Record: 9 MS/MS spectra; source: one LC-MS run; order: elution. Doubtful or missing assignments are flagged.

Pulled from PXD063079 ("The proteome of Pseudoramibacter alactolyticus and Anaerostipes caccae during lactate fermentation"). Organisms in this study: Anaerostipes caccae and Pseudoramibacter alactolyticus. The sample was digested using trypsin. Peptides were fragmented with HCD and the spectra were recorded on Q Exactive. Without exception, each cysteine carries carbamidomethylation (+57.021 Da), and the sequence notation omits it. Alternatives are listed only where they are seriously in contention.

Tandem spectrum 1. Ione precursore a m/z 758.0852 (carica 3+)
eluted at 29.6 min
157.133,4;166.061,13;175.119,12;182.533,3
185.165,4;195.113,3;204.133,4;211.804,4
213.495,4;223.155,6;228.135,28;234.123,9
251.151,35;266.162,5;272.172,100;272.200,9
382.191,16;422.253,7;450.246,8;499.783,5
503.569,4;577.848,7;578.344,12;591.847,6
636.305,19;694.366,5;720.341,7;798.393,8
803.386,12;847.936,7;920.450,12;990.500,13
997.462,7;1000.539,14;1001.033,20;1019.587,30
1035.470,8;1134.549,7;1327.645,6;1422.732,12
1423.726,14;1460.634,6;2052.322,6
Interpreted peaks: 175.119 (y1), 272.172 (y2), 990.500 (y9), 450.246 (b5), 578.344 (b6), 591.847 (b12(2+)), 1000.539 (b20(2+)), 1423.726 (y13-NH3), 157.133 (a2), 422.253 (a5), 1001.033 (b20(2+) M+1)
Top candidate: AIAGHKPGVITHVGLNTFADPR as its M+1 isotope
How sure: 90%
Bonds covered: 6 of 21
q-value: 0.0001
Order not shown by the fragments: A1-H5, P7-H12, G14-D20

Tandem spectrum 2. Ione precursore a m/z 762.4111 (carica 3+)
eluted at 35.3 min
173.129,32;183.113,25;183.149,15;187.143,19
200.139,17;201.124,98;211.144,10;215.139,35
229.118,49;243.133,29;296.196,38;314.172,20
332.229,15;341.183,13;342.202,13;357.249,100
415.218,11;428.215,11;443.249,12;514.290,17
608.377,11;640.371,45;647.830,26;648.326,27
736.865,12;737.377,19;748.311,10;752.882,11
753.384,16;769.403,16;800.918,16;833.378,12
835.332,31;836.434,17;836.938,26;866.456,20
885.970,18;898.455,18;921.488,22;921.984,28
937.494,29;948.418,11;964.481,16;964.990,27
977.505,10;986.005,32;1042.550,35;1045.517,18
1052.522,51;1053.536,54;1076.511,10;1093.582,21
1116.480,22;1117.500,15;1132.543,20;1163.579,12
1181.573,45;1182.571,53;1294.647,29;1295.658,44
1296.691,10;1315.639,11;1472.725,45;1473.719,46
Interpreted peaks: 357.249 (y3), 640.371 (y6), 769.403 (y7), 898.455 (y8), 1045.517 (y9), 1132.543 (y10), 1472.725 (y13), 736.865 (y13(2+)), 800.918 (y14(2+)), 836.434 (y15(2+)), 885.970 (y16(2+)), 921.488 (y17(2+)), 986.005 (y18(2+)), 1042.550 (y19(2+)), 201.124 (b2), 443.249 (b4), 514.290 (b5), 964.481 (b18(2+)), 977.505 (y18-NH3(2+)), 183.113 (b2-H2O), 296.196 (b3-H2O), 173.129 (a2), 183.149 (int. PL-CO), 187.143 (int. TL-CO), 200.139 (int. AK), 211.144 (int. PL), 215.139 (int. TL), 243.133 (int. LE), 314.172 (int. LEA), 341.183 (int. KPD), 415.218 (int. TLEA), 428.215 (int. PDKS), 836.938 (y15(2+) M+1), 921.984 (y17(2+) M+1), 964.990 (b18(2+) M+1), 1473.719 (y13 M+1)
Top candidate: VTLEAVAKPDKSFEEPADPLK as its M+1 isotope
How sure: 99%
Bonds covered: 13 of 20
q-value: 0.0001
Order not shown by the fragments: V1-T2, P9-K11, P16-D18, P19-K21

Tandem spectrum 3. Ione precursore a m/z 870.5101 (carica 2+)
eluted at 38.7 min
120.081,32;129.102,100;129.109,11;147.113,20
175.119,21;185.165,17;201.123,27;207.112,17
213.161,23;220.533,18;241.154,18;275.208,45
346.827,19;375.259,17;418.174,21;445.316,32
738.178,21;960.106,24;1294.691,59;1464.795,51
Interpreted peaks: 147.113 (y1), 275.208 (y2), 445.316 (y4), 213.161 (b2), 1294.691 (b12), 1464.795 (b14), 129.102 (y1-H2O), 185.165 (a2)
Top candidate: LVGSPLDRDIIDGLKK as its M+1 isotope
How sure: 85%
Bonds covered: 4 of 15
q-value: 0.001
Order not shown by the fragments: L1-V2, G3-D12, G13-L14

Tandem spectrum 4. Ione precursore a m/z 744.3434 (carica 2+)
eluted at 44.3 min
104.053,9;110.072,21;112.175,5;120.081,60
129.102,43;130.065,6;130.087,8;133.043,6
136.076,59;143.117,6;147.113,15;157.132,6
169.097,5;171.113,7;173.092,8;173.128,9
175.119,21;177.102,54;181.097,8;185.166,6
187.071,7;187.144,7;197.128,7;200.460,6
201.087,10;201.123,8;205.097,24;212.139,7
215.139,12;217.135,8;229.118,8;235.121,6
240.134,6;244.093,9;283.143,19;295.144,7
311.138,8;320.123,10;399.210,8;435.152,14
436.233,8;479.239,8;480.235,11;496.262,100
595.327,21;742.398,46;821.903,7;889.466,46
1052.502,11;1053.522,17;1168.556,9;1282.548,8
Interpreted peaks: 175.119 (y1), 399.210 (y3), 496.262 (y4), 595.327 (y5), 742.398 (y6), 889.466 (y7), 205.097 (b2), 320.123 (b3), 435.152 (b4), 479.239 (y4-NH3), 436.233 (y7-H2O(2+)), 177.102 (a2), 197.128 (int. VP), 235.121 (int. PH), 283.143 (int. YF-CO), 295.144 (int. FF), 311.138 (int. YF), 110.072 (H immonium), 120.081 (F immonium), 136.076 (Y immonium)
Top candidate: GFDDYFFVPHSR as its M+1 isotope
How sure: 99%
Bonds covered: 9 of 11
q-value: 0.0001
Order not shown by the fragments: G1-F2, H10-S11

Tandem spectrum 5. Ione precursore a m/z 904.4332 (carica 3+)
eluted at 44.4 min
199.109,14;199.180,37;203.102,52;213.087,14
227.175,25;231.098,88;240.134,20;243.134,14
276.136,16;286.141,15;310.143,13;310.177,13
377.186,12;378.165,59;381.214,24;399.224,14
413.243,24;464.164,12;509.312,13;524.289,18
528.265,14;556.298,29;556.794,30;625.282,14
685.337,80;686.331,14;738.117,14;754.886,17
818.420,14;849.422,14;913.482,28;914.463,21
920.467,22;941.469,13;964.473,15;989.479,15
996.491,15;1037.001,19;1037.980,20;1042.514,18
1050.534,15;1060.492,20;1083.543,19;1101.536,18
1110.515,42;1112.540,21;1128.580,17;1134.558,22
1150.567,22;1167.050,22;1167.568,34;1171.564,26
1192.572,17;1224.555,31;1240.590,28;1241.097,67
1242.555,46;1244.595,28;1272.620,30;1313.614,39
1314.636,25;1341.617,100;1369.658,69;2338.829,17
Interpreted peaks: 310.177 (y2), 381.214 (y3), 509.312 (y4), 913.482 (y7), 1042.514 (y8), 1171.564 (y9), 1272.620 (y10), 1369.658 (y11), 685.337 (y11(2+)), 1037.001 (y17(2+)), 1110.515 (y18(2+)), 1167.050 (y19(2+)), 1240.590 (y20(2+)), 231.098 (b2), 378.165 (b3), 1242.555 (b10), 1341.617 (b11), 213.087 (b2-H2O), 1224.555 (b10-H2O), 203.102 (a2), 1313.614 (a11), 199.109 (int. PT), 276.136 (int. QF), 1241.097 (y20(2+) M+1)
Top candidate: TEFLFMDRDSVPTEEEQFKAYK as its M+1 isotope
How sure: 99%
Bonds covered: 13 of 21
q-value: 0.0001
Order not shown by the fragments: T1-E2, M6-S10, E16-F18, Y21-K22

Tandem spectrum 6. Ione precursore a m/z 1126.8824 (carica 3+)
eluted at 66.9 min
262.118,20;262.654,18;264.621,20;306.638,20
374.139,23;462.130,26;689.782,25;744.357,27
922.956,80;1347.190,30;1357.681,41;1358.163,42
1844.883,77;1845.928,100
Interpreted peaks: 744.357 (y13(2+)), 1844.883 (y16), 922.956 (y16(2+)), 1357.681 (y24(2+)), 262.118 (b2), 374.139 (int. PEM(+15.99))
Top candidate: NFTDWPEM(+15.99)VGNIIPFIGGEEEKSEQEPLR as its M+1 isotope
How sure: 50%
Close rivals: NFTDWP(+15.99)EMVGNIIPFIGGEEEKSEQEPLR as its M+1 isotope [5%]
The peaks do not settle the modification site.

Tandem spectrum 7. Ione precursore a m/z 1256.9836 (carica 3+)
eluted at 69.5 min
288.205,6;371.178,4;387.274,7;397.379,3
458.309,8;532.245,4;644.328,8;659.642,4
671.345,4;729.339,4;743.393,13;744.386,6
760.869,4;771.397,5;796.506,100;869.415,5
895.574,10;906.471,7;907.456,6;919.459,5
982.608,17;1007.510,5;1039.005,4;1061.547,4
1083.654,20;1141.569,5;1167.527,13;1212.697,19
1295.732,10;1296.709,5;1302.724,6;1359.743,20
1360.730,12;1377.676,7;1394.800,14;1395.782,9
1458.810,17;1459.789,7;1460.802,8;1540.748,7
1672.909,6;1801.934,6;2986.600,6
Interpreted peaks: 288.205 (y2), 387.274 (y3), 458.309 (y4), 796.506 (y7), 895.574 (y8), 982.608 (y9), 1083.654 (y10), 1212.697 (y11), 1359.743 (y12), 1458.810 (y13), 1672.909 (y15), 644.328 (b6), 743.393 (b7), 906.471 (b8), 1007.510 (b9), 1167.527 (b10), 1377.676 (b12), 1540.748 (b13), 1295.732 (y12-CH4SO), 1394.800 (y13-CH4SO), 869.415 (b16-H2O(2+)), 371.178 (int. CPL)
Top candidate: TEDGKIVYTCPLYGGTVLQDVVM(+15.99)ETSVPQIAVLR as its M+1 isotope
How sure: 90%
Close rivals: TEDGKIVYTCPLYGGTVLQ(+0.98)DVVM(+15.99)ETSVPQIAVLR [5%]
The extra dalton could be deamidation or an isotope peak.
Bonds covered: 18 of 33
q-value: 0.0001
Order not shown by the fragments: T1-I6, P11-L12, G14-Q19, D20-V21, P28-I30, L33-R34

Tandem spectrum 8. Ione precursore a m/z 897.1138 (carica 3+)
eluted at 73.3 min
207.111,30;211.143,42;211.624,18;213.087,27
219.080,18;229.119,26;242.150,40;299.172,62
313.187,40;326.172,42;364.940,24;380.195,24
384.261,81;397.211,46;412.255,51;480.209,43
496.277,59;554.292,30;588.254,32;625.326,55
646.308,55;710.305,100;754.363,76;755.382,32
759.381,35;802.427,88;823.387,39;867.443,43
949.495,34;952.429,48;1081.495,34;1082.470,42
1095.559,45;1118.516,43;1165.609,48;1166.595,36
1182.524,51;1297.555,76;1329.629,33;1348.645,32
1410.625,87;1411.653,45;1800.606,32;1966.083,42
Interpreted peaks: 480.209 (y4), 710.305 (y6), 823.387 (y7), 952.429 (y8), 1182.524 (y10), 1297.555 (y11), 1410.625 (y12), 242.150 (b3), 299.172 (b4), 412.255 (b5), 1165.609 (b12), 646.308 (y6-CH4SO), 1118.516 (y10-CH4SO), 1081.495 (y19-H2O(2+)), 384.261 (a5), 313.187 (int. AAGI), 326.172 (int. PID), 397.211 (int. PIDA), 496.277 (int. PIDAV)
Top candidate: VAAGIPIDAVEEIIDTEEITEDM(+15.99)AK as its M+1 isotope
How sure: 90%
Bonds covered: 11 of 24
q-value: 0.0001
Order not shown by the fragments: V1-A3, P6-E12, T16-E17, T20-E21, D22-K25

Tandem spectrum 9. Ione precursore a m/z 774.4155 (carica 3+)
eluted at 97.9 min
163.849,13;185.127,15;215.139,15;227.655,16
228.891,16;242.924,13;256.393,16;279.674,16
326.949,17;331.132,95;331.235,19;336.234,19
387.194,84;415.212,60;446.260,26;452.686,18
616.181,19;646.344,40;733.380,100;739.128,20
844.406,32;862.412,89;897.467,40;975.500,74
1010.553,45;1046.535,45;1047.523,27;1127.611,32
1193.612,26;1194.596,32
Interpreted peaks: 331.235 (y3), 446.260 (y4), 646.344 (y6), 733.380 (y7), 862.412 (y8), 975.500 (y9), 1046.535 (y10), 1193.612 (y11), 185.127 (b2), 1127.611 (b11), 844.406 (y8-H2O), 897.467 (b9-H2O), 1010.553 (b10-H2O)
Top candidate: LASNSLLESLVFALESAEDIAK as its M+1 isotope
How sure: 90%
Bonds covered: 9 of 21
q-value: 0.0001
Order not shown by the fragments: L1-A2, S3-V11, A17-E18, I20-K22